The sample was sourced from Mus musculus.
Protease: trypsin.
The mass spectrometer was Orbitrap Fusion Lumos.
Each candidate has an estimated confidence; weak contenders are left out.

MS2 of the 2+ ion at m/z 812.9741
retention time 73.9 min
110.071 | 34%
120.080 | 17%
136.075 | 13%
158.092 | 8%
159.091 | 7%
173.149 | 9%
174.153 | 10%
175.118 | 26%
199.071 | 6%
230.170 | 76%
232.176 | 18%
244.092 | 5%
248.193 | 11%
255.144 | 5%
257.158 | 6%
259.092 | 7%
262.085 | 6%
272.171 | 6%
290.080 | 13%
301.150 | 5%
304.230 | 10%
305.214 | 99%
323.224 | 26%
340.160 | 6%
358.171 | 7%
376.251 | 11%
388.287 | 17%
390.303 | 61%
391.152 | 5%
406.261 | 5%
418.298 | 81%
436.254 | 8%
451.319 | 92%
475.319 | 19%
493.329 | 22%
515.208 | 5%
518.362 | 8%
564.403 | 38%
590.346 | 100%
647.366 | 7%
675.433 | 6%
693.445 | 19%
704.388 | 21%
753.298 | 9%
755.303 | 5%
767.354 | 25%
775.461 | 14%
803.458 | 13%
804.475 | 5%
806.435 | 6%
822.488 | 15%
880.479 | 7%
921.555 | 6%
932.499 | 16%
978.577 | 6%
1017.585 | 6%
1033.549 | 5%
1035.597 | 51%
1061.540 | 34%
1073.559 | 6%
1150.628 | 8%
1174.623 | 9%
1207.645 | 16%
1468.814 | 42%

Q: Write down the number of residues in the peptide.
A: Peptide length = 10 residues.

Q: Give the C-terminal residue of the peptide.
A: Lysine, symbol K.

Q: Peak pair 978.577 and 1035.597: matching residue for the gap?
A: Measured gap 57.020 versus residue mass 57.021: a match to glycine (G).

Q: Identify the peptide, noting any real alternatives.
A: [TMTpro]-IGN[Deamidated]GGVEEIK[TMTpro], 0.99

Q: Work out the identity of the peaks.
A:
451.319  y1
564.403  y2
693.445  y3
822.488  y4
921.555  y5
978.577  y6
1035.597  y7
1150.628  y8
1207.645  y9
418.298  b1
475.319  b2
590.346  b3
647.366  b4
704.388  b5
803.458  b6
932.499  b7
1061.540  b8
1174.623  b9
675.433  y3-H2O
804.475  y4-H2O
1017.585  y7-H2O
390.303  a1
775.461  a6
1033.549  a8
259.092  int. EE
305.214  tag ion

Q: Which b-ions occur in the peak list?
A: b1, b2, b3, b4, b5, b6, b7, b8 and b9.

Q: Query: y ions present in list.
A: y1, y2, y3, y4, y5, y6, y7, y8 and y9.

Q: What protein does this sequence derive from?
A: Serine/threonine-protein kinase 38-like (Stk38l, Q7TSE6), residues 369 to 378.

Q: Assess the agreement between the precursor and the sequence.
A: theoretical_mz=812.9737; error=+0.5 ppm.